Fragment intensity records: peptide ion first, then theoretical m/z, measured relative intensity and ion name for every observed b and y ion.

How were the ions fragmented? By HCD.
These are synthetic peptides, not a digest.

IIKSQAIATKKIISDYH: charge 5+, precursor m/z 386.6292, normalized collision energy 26
m/z 156.077 (I 100) (y1)
m/z 227.175 (I 6) (b2)
m/z 319.140 (I 50) (y2)
m/z 321.203 (I 4) (b6 2+)
m/z 374.187 (I 3) (y6 2+)
m/z 392.552 (I 9) (y10 3+)
m/z 430.247 (I 5) (y11 3+)
m/z 432.618 (I 4) (b12 3+)
m/z 434.167 (I 12) (y3)
m/z 438.235 (I 6) (y7 2+)
m/z 502.282 (I 10) (y8 2+)
m/z 521.199 (I 46) (y4)
m/z 525.623 (I 29) (y14 3+)
m/z 552.806 (I 19) (y9 2+)
m/z 568.321 (I 48) (y15 3+)
m/z 588.325 (I 91) (y10 2+)
m/z 591.882 (I 9) (b11 2+)
m/z 634.283 (I 20) (y5)
m/z 641.398 (I 9) (b6)
m/z 644.867 (I 23) (y11 2+)
m/z 680.385 (I 30) (y12 2+)
m/z 747.367 (I 18) (y6)
m/z 787.930 (I 6) (y14 2+)
m/z 875.462 (I 14) (y7)
m/z 1003.557 (I 3) (y8)

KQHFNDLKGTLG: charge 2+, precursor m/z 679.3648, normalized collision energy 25
m/z 189.123 (I 10) (y2)
m/z 257.161 (I 15) (b2)
m/z 290.171 (I 2) (y3)
m/z 347.193 (I 6) (y4)
m/z 385.683 (I 1) (b6 2+)
m/z 394.220 (I 16) (b3)
m/z 442.225 (I 2) (b7 2+)
m/z 475.287 (I 12) (y5)
m/z 506.272 (I 15) (b8 2+)
m/z 534.783 (I 11) (b9 2+)
m/z 541.288 (I 11) (b4)
m/z 551.288 (I 40) (y10 2+)
m/z 585.307 (I 48) (b10 2+)
m/z 588.372 (I 20) (y6)
m/z 615.317 (I 22) (y11 2+)
m/z 641.849 (I 100) (b11 2+)
m/z 655.331 (I 4) (b5)
m/z 703.398 (I 4) (y7)
m/z 770.358 (I 19) (b6)
m/z 817.441 (I 10) (y8)
m/z 883.442 (I 17) (b7)
m/z 964.510 (I 12) (y9)
m/z 1011.537 (I 13) (b8)
m/z 1068.558 (I 3) (b9)
m/z 1101.569 (I 27) (y10)
m/z 1169.606 (I 1) (b10)
m/z 1229.627 (I 2) (y11)

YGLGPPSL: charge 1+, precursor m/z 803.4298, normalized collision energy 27
m/z 132.102 (I 1) (y1)
m/z 219.134 (I 1) (y2)
m/z 221.092 (I 1) (b2)
m/z 316.187 (I 9) (y3)
m/z 334.176 (I 1) (b3)
m/z 391.198 (I 2) (b4)
m/z 413.239 (I 100) (y4)
m/z 470.261 (I 29) (y5)
m/z 488.250 (I 7) (b5)
m/z 583.345 (I 6) (y6)
m/z 585.303 (I 3) (b6)
m/z 640.366 (I 2) (y7)
m/z 672.335 (I 5) (b7)

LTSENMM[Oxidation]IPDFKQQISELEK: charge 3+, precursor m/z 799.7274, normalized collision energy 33
m/z 147.113 (I 22) (y1)
m/z 215.139 (I 39) (b2)
m/z 276.155 (I 13) (y2)
m/z 389.239 (I 18) (y3)
m/z 431.214 (I 3) (b4)
m/z 518.282 (I 8) (y4)
m/z 551.809 (I 10) (y9 2+)
m/z 605.314 (I 39) (y5)
m/z 625.343 (I 31) (y10 2+)
m/z 682.856 (I 6) (y11 2+)
m/z 718.398 (I 21) (y6)
m/z 731.383 (I 100) (y12 2+)
m/z 787.925 (I 19) (y13 2+)
m/z 823.332 (I 3) (b7)
m/z 846.457 (I 20) (y7)
m/z 861.443 (I 14) (y14 2+)
m/z 926.963 (I 8) (y15 2+)
m/z 974.515 (I 28) (y8)
m/z 983.984 (I 12) (y16 2+)
m/z 1092.022 (I 11) (y18 2+)
m/z 1102.610 (I 14) (y9)
m/z 1142.545 (I 3) (y19 2+)
m/z 1249.679 (I 13) (y10)
m/z 1364.706 (I 4) (y11)
m/z 1461.758 (I 67) (y12)
m/z 1574.842 (I 2) (y13)

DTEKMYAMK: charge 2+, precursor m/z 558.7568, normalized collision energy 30
m/z 147.113 (I 100) (y1)
m/z 217.082 (I 29) (b2)
m/z 278.153 (I 47) (y2)
m/z 346.124 (I 3) (b3)
m/z 349.190 (I 30) (y3)
m/z 386.198 (I 13) (y6 2+)
m/z 450.720 (I 24) (y7 2+)
m/z 474.219 (I 12) (b4)
m/z 501.243 (I 69) (y8 2+)
m/z 512.254 (I 39) (y4)
m/z 605.260 (I 22) (b5)
m/z 643.294 (I 71) (y5)
m/z 768.323 (I 18) (b6)
m/z 771.389 (I 61) (y6)
m/z 839.360 (I 44) (b7)
m/z 900.432 (I 54) (y7)
m/z 970.401 (I 16) (b8)

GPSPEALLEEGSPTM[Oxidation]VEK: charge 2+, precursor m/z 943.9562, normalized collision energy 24
m/z 147.113 (I 29) (y1)
m/z 155.081 (I 10) (b2)
m/z 276.155 (I 31) (y2)
m/z 339.166 (I 17) (b4)
m/z 375.224 (I 20) (y3)
m/z 468.209 (I 52) (b5)
m/z 522.259 (I 14) (y4)
m/z 539.246 (I 28) (b6)
m/z 652.330 (I 93) (b7)
m/z 720.360 (I 72) (y6)
m/z 765.414 (I 96) (b8)
m/z 807.392 (I 25) (y7)
m/z 864.413 (I 90) (y8)
m/z 866.919 (I 65) (y16 2+)
m/z 894.457 (I 69) (b9)
m/z 993.456 (I 89) (y9)
m/z 1023.499 (I 47) (b10)
m/z 1080.521 (I 20) (b11)
m/z 1122.498 (I 100) (y10)
m/z 1167.553 (I 54) (b12)
m/z 1235.582 (I 97) (y11)
m/z 1348.667 (I 40) (y12)
m/z 1419.704 (I 38) (y13)
m/z 1611.757 (I 12) (b16)
m/z 1740.800 (I 13) (b17)

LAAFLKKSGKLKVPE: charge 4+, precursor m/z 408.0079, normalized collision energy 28
m/z 148.060 (I 3) (y1)
m/z 185.128 (I 7) (b2)
m/z 245.113 (I 45) (y2)
m/z 256.166 (I 1) (b3)
m/z 293.184 (I 1) (y5 2+)
m/z 344.182 (I 3) (y3)
m/z 357.231 (I 1) (y6 2+)
m/z 385.742 (I 1) (y7 2+)
m/z 403.234 (I 1) (b4)
m/z 409.599 (I 3) (y11 3+)
m/z 429.258 (I 1) (y8 2+)
m/z 458.622 (I 23) (y12 3+)
m/z 462.306 (I 1) (b13 3+)
m/z 472.277 (I 2) (y4)
m/z 482.301 (I 46) (y13 3+)
m/z 493.306 (I 3) (y9 2+)
m/z 505.980 (I 100) (y14 3+)
m/z 522.832 (I 2) (b10 2+)
m/z 557.353 (I 9) (y10 2+)
m/z 585.361 (I 3) (y5)
m/z 613.895 (I 16) (y11 2+)
m/z 643.421 (I 1) (b12 2+)
m/z 687.429 (I 13) (y12 2+)
m/z 692.956 (I 1) (b13 2+)
m/z 722.948 (I 2) (y13 2+)
m/z 741.482 (I 2) (b14 2+)
m/z 770.477 (I 1) (y7)
m/z 857.509 (I 1) (y8)
m/z 985.604 (I 1) (y9)

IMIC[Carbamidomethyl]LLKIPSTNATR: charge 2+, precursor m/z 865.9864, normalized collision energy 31
m/z 175.119 (I 6) (y1)
m/z 245.132 (I 18) (b2)
m/z 358.216 (I 6) (b3)
m/z 518.247 (I 22) (b4)
m/z 631.331 (I 24) (b5)
m/z 687.382 (I 17) (y12 2+)
m/z 743.924 (I 18) (y13 2+)
m/z 744.415 (I 19) (b6)
m/z 746.379 (I 100) (y7)
m/z 809.444 (I 7) (y14 2+)
m/z 859.463 (I 52) (y8)
m/z 872.510 (I 6) (b7)
m/z 985.594 (I 26) (b8)
m/z 987.558 (I 46) (y9)
m/z 1100.642 (I 31) (y10)
m/z 1213.726 (I 12) (y11)
m/z 1373.757 (I 13) (y12)
m/z 1486.841 (I 4) (y13)